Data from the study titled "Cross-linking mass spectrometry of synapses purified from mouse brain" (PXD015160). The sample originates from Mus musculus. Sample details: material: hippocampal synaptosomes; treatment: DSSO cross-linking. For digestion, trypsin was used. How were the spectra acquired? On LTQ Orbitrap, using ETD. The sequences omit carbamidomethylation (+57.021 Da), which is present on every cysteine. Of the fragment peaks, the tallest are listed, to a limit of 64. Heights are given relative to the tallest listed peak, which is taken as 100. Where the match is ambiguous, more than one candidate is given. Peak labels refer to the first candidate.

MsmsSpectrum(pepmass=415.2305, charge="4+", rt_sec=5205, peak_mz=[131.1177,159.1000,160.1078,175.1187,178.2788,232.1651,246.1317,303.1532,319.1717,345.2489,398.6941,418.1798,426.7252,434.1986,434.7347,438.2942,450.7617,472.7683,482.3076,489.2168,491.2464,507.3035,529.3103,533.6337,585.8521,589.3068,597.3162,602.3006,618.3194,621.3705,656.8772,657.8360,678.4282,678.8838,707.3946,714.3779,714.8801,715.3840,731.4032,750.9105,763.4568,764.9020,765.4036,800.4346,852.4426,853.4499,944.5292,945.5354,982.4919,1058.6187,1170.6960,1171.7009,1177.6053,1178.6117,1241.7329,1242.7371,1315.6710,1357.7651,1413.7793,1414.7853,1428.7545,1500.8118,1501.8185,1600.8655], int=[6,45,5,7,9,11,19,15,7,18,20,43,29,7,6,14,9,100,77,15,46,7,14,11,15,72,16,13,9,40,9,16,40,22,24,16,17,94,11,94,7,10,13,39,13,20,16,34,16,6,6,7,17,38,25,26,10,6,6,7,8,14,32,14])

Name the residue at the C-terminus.
The residue is arginine (R).

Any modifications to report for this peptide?
None.

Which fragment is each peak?
m/z 175.1187: y1
m/z 319.1717: y3
m/z 434.1986: y4
m/z 618.3194: y6
m/z 731.4032: y7
m/z 159.1000: z1
m/z 246.1317: z2
m/z 303.1532: z3
m/z 418.1798: z4
m/z 489.2168: z5
m/z 602.3006: z6
m/z 715.3840: z7
m/z 852.4426: z8
m/z 426.7252: z8^2
m/z 491.2464: z9^2
m/z 1177.6053: z11
m/z 589.3068: z11^2
m/z 657.8360: z12^2
m/z 714.3779: z13^2
m/z 764.9020: z14^2
m/z 131.1177: c1
m/z 232.1651: c2
m/z 345.2489: c3
m/z 482.3076: c4
m/z 678.4282: c6
m/z 944.5292: c8
m/z 472.7683: c8^2
m/z 529.3103: c9^2
m/z 1170.6960: c10
m/z 585.8521: c10^2
m/z 1241.7329: c11
m/z 621.3705: c11^2
m/z 678.8838: c12^2
m/z 1413.7793: c13
m/z 707.3946: c13^2
m/z 1500.8118: c14
m/z 750.9105: c14^2
m/z 853.4499: z8+1
m/z 982.4919: z9+1
m/z 1178.6117: z11+1
m/z 1315.6710: z12+1
m/z 1428.7545: z13+1
m/z 714.8801: z13^2 M+1
m/z 765.4036: z14^2 M+1
m/z 1171.7009: c10 M+1
m/z 1242.7371: c11 M+1
m/z 1414.7853: c13 M+1

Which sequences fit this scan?
ITLHVPEHLIADGSR
Conf.: 0.99

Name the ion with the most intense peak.
What appears at m/z 472.7683 is c8^2, namely the first 8 residues (ITLHVPEH), charge 2+.

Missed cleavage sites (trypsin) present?
No missed sites.